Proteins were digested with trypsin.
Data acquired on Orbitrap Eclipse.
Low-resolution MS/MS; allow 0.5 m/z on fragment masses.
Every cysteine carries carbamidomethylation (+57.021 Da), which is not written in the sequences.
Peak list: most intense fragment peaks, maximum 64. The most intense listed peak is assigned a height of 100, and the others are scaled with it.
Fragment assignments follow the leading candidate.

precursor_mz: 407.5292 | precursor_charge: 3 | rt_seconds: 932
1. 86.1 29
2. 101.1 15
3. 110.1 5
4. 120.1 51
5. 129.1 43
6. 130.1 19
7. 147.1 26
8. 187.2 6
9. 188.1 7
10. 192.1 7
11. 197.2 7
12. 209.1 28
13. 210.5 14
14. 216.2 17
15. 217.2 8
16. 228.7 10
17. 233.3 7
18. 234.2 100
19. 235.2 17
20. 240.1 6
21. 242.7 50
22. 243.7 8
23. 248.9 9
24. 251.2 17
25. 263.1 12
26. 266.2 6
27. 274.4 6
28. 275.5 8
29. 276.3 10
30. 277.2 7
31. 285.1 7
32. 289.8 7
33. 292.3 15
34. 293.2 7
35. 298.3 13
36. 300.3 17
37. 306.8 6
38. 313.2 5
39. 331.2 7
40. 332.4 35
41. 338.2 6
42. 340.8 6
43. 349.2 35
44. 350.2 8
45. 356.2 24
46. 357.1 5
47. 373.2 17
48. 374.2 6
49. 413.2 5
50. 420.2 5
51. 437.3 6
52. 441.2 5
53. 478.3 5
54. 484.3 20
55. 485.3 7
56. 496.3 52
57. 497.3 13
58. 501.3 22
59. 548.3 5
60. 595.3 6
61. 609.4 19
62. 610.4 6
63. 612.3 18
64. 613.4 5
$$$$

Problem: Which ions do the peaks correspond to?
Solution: y1 +K = 147.1, y2 +S = 234.2, y3 +D = 349.2, y4 +F = 496.3, y4^2 = 248.9, y5 +L = 609.4, b2 +AH = 209.1, b3 +M[Oxidation] = 356.2, b4 +Q = 484.3, b4^2 = 242.7, b5 +Q = 612.3, b5^2 = 306.8, y1-H2O = 129.1, y2-H2O = 216.2, y3-H2O = 331.2, y4-H2O = 478.3, b3-H2O = 338.2, Imm-L/I = 86.1, Imm-H = 110.1, Imm-F = 120.1, y3+i = 350.2, b3+i = 357.1, y4+i = 497.3, y5+i = 610.4, b5+i = 613.4

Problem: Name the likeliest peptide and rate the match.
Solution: AHM[Oxidation]QQLFDSK [confident]